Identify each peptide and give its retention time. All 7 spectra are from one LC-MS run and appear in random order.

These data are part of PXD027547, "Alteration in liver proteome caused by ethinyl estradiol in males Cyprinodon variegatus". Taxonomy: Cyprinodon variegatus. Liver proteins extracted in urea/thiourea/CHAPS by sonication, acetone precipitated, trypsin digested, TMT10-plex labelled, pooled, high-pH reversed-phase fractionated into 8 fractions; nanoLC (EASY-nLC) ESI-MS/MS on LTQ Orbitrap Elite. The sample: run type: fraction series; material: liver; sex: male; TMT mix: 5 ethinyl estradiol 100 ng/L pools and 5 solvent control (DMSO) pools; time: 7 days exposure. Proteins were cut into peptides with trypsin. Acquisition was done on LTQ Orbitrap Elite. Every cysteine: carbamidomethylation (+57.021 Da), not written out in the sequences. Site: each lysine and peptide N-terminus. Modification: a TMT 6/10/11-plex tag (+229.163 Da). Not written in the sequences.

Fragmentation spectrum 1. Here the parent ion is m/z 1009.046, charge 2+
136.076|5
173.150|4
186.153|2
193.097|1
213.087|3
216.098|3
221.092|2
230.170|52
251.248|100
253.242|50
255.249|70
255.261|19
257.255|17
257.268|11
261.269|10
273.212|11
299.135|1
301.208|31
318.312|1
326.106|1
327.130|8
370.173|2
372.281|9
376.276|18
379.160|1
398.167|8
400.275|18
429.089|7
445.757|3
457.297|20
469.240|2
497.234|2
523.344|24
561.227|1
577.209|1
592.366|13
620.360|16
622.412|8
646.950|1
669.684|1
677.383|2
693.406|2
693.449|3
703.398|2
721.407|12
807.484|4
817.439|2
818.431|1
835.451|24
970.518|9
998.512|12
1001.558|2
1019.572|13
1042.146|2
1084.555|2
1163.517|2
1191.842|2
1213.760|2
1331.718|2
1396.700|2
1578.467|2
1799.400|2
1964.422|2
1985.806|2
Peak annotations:
ion	m/z
imm Y	136.076
tag ion	230.170
a1	273.212
b1	301.208
int. PDN	327.130
a2	372.281
y1	376.276
int. YTN	379.160
int. PDNA	398.167
b2	400.275
b3	457.297
int. PDNAV	497.234
y2	523.344
a4	592.366
b4	620.360
y3	622.412
y4	693.449
b5-H2O	703.398
b5	721.407
b6-H2O	817.439
b6-NH3	818.431
b6	835.451
a7	970.518
b7	998.512
y7-H2O	1001.558
y7	1019.572
Likeliest peptide: AVGYTNYPDNAVFK (confidence 99%)
RT (min): 118.2

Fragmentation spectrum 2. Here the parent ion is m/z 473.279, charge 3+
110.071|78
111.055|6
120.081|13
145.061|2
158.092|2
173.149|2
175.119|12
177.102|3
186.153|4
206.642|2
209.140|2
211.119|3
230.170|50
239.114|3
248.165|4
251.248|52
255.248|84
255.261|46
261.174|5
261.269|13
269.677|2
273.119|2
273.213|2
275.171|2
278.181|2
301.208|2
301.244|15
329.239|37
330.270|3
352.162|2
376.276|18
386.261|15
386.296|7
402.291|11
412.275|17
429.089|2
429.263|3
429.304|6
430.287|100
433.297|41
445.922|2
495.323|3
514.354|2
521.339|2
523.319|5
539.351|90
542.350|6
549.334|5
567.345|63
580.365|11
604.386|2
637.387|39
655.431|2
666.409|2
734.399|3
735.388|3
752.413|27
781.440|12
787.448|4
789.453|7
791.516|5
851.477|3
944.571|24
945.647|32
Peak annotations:
ion	m/z
imm H	110.071
imm F	120.081
int. TH-CO	211.119
tag ion	230.170
int. TH	239.114
b3-H2O(2+)	275.171
a1	301.244
b1	329.239
int. HVN(+0.98)	352.162
y1	376.276
a2	402.291
b2-H2O	412.275
b2	430.287
y2	433.297
a3	539.351
b3-H2O	549.334
b3	567.345
y3	580.365
y4	637.387
b4	666.409
y5-NH3	735.388
y5	752.413
b5	781.440
y6	851.477
Likeliest peptide: VTHVN(+0.98)GFGK (confidence 99%)
RT (min): 75.4

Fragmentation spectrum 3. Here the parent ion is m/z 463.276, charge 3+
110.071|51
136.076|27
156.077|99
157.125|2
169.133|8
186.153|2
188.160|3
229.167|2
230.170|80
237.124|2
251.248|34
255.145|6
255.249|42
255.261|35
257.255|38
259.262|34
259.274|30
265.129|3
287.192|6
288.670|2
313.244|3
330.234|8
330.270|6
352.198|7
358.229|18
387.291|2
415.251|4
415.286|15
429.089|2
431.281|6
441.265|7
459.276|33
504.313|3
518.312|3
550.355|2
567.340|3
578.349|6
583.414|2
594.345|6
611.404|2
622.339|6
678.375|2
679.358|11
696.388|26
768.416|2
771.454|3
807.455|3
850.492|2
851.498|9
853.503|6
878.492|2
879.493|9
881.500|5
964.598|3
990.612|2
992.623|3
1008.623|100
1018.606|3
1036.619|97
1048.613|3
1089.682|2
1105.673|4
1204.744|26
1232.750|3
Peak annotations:
ion	m/z
imm H	110.071
imm Y	136.076
y1	156.077
tag ion	230.170
y2	255.145
b1	287.192
a2	330.234
y3	352.198
b2	358.229
a3	431.281
b3-H2O	441.265
b3	459.276
b7(2+)	567.340
int. YGK	578.349
a4	594.345
int. GKPV	611.404
b4	622.339
b5	679.358
a6	1008.623
b6-H2O	1018.606
b6	1036.619
a8	1204.744
b8	1232.750
Likeliest peptide: GATYGKPVH (confidence 99%)
RT (min): 51.7

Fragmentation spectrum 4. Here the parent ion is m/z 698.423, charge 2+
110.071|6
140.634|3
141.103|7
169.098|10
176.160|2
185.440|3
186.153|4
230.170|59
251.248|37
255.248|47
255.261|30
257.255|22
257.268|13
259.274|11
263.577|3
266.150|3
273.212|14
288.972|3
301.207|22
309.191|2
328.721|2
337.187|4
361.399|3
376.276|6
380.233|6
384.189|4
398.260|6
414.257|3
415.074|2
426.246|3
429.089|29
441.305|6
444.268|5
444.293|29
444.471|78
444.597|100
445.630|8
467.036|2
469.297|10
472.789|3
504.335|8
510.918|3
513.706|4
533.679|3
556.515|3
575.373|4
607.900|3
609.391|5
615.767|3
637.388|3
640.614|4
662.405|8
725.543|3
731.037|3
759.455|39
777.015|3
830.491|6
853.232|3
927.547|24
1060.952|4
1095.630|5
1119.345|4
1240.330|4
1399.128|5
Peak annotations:
ion	m/z
tag ion	230.170
int. PAP	266.150
a1	273.212
b1	301.207
int. PAPA	337.187
y1	376.276
y5(2+)	380.233
int. PSAQ	384.189
b2	398.260
a3	441.305
b3	469.297
y2	504.335
y3	575.373
a5	609.391
b5	637.388
y4	662.405
y5	759.455
y6	830.491
y7	927.547
y9	1095.630
Likeliest peptide: APAPAPSAQK (confidence 99%)
RT (min): 59.9

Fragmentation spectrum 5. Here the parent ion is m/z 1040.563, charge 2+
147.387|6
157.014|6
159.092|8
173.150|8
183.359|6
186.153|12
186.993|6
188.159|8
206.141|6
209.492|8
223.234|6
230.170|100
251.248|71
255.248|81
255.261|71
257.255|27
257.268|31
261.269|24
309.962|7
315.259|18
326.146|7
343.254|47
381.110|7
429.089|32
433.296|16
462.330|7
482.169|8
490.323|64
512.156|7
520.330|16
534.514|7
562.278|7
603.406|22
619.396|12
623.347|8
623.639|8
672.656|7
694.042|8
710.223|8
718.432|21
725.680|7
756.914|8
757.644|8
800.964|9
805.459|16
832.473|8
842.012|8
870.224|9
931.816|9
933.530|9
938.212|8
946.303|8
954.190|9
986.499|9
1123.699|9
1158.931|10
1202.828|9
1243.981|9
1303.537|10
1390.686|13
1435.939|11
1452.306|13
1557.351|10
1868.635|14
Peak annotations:
ion	m/z
imm W	159.092
tag ion	230.170
a1	315.259
b1	343.254
y2	433.296
a2	462.330
b2	490.323
y3	520.330
b3	603.406
y4	619.396
b4	718.432
y6	805.459
b5	832.473
y7	933.530
b9	1390.686
Likeliest peptide: LFIN(+0.98)NEWQDAVSGK (confidence 98%)
RT (min): 164.1

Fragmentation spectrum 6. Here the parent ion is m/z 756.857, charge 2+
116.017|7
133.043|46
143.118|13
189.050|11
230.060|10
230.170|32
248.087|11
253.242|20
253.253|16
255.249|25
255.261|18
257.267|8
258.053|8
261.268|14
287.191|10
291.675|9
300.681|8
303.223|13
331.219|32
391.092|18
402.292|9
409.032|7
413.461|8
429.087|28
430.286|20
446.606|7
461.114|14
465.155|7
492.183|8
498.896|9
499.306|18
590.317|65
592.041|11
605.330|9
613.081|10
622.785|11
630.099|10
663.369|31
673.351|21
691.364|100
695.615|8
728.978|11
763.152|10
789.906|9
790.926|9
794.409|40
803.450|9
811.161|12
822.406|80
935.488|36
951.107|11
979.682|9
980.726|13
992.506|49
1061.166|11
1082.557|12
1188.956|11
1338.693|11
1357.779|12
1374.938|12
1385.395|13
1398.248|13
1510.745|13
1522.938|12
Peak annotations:
ion	m/z
imm C(cam)	133.043
tag ion	230.170
y2	248.087
a1	303.223
b1	331.219
y3-NH3	391.092
a2	402.292
b2	430.286
b3	590.317
a4	663.369
b4-H2O	673.351
b4	691.364
a5	794.409
b5	822.406
b6	935.488
b7	992.506
Likeliest peptide: TVCTMLGLCND (confidence 99%)
RT (min): 152.1

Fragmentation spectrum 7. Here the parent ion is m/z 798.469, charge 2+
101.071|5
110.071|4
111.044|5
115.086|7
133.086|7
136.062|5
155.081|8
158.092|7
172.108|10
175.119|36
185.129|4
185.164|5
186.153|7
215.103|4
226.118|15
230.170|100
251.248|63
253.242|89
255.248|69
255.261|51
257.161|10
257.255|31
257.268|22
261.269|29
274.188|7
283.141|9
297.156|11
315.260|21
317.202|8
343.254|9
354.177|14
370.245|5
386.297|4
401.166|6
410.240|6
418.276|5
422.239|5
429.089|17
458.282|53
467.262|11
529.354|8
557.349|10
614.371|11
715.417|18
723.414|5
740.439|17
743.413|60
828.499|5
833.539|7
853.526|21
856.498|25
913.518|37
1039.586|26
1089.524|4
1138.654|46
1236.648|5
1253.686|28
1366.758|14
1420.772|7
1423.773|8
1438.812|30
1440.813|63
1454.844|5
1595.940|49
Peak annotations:
ion	m/z
imm Q	101.071
y1-NH3	158.092
y1	175.119
tag ion	230.170
y2-NH3	257.161
y2	274.188
int. GPQ	283.141
int. PQA	297.156
a1	315.260
b1	343.254
int. GPQA	354.177
y3-NH3	370.245
int. DVGE	401.166
int. PQAL	410.240
b2	458.282
a3	529.354
b3	557.349
b4	614.371
a5	715.417
y7-NH3	723.414
y7	740.439
b5	743.413
a6	828.499
y8	853.526
b6	856.498
b7	913.518
y10	1039.586
y11	1138.654
y12-NH3	1236.648
y12	1253.686
precursor	1595.940
Likeliest peptide: IDVGEIGPQALVR (confidence 99%)
RT (min): 137.8